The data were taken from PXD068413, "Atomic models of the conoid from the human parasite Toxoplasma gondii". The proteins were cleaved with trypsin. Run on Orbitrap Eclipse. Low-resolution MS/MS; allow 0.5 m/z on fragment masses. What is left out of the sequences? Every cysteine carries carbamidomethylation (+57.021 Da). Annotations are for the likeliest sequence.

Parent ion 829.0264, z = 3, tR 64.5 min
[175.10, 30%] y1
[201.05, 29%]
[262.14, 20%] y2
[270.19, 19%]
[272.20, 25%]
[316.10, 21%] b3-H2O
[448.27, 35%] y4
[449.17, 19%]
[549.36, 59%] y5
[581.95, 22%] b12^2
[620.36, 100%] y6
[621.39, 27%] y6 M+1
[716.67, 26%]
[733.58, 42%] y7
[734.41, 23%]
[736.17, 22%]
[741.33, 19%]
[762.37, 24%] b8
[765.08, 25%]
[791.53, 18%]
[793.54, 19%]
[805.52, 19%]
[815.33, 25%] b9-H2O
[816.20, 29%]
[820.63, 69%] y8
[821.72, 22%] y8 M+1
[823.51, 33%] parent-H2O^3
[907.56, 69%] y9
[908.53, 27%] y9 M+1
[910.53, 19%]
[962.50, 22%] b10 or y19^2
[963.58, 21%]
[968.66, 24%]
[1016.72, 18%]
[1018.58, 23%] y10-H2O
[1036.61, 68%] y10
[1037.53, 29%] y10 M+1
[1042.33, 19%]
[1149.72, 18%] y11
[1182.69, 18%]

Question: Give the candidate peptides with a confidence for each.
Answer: EGM[Oxidation]GNGEAAEAESSLESSLATGESR
Probability correct: 0.99

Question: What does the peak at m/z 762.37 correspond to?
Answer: The annotation at m/z 762.37 is b8, which stands for the first 8 residues (EGMGNGEA), charge 1+.

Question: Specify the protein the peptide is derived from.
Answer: LETM1 family protein (TGME49_288400, S8EWP8), residues 741 to 765.